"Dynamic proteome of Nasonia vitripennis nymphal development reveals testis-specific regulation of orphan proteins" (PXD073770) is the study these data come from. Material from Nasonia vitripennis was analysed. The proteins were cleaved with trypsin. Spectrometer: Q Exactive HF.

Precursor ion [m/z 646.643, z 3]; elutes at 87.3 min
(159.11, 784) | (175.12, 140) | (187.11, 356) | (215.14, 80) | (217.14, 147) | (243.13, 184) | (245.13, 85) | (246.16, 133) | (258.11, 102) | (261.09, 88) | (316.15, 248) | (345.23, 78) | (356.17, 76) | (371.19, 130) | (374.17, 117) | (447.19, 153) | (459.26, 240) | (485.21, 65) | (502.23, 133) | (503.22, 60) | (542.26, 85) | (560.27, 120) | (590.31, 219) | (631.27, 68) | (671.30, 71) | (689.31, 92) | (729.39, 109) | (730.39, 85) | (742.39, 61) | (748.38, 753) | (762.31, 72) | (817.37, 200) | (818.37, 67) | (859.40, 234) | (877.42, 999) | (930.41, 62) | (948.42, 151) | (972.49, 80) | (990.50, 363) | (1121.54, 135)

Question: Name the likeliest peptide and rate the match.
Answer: SVEMLEQMIETGMNVAR
Reliability: confident
Lower-ranked matches: none close

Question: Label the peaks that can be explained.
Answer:
159.11: a2
175.12: y1
187.11: b2
215.14: int. LE-28
217.14: int. ML-28
243.13: int. LE
245.13: int. ML
246.16: y2
258.11: int. EQ
261.09: int. EM
316.15: b3
345.23: y3
356.17: int. EML-18
371.19: int. LEQ
374.17: int. EML
447.19: b4
459.26: y4
502.23: int. MLEQ
542.26: b5-18
560.27: b5
590.31: y5
671.30: b6-18
689.31: b6
748.38: y7
817.37: b7
859.40: y8-18
877.42: y8
930.41: b8-18
948.42: b8
972.49: y9-18
990.50: y9
1121.54: y10

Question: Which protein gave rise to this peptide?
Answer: Pyruvate kinase (A0A7M7G204), residues 105 to 121; the same sequence is also encoded elsewhere (other genes: 2).

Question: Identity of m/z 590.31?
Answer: Identity of m/z 590.31: y5 - the last 5 residues (MNVAR), charge 1+.